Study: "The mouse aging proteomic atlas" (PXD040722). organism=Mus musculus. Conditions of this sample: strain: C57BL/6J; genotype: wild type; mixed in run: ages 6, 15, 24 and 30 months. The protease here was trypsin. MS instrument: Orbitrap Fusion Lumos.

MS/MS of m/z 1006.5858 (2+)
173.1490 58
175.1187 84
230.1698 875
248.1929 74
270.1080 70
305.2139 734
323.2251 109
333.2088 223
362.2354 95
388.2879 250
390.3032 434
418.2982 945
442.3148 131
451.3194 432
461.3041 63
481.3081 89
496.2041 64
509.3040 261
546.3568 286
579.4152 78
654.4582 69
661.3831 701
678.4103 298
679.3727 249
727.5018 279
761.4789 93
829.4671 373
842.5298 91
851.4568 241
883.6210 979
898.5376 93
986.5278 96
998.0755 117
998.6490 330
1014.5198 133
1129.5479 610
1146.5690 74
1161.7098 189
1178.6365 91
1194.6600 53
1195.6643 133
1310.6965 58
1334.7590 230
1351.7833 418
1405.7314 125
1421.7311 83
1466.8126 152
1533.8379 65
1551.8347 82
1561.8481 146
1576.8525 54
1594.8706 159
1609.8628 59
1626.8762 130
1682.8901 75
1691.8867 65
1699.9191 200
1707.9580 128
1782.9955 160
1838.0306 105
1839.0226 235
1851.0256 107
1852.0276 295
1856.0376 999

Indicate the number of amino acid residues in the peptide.
The peptide is 8 residues long.

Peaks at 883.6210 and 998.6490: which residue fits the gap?
For a gap of 115.0280, the match is aspartate (D), with residue mass 115.0269.

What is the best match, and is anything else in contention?
[TMTpro]-IQDW[Trp->Kynurenin]YDK[TMTpro]K[TMTpro] (90%)

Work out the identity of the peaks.
305.2139 -> cleaved tag; 390.3032 -> a_1; 418.2982 -> b_1; 451.3194 -> y_1; 546.3568 -> b_2; 661.3831 -> b_3; 851.4568 -> b_4; 883.6210 -> y_2; 986.5278 -> a_5; 998.0755 -> precursor-NH3 2+; 998.6490 -> y_3; 1014.5198 -> b_5; 1129.5479 -> b_6; 1161.7098 -> y_4; 1334.7590 -> y_5-NH3; 1351.7833 -> y_5; 1466.8126 -> y_6; 1561.8481 -> b_7; 1576.8525 -> y_7-H2O; 1594.8706 -> y_7

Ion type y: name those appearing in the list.
y1, y2, y3, y4, y5, y6 and y7.

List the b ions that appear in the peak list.
b1, b2, b3, b4, b5, b6 and b7.

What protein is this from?
Keratin, type I cytoskeletal 9 (KRT9, P35527, Homo sapiens), residues 185 to 192.

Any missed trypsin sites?
1: after K7.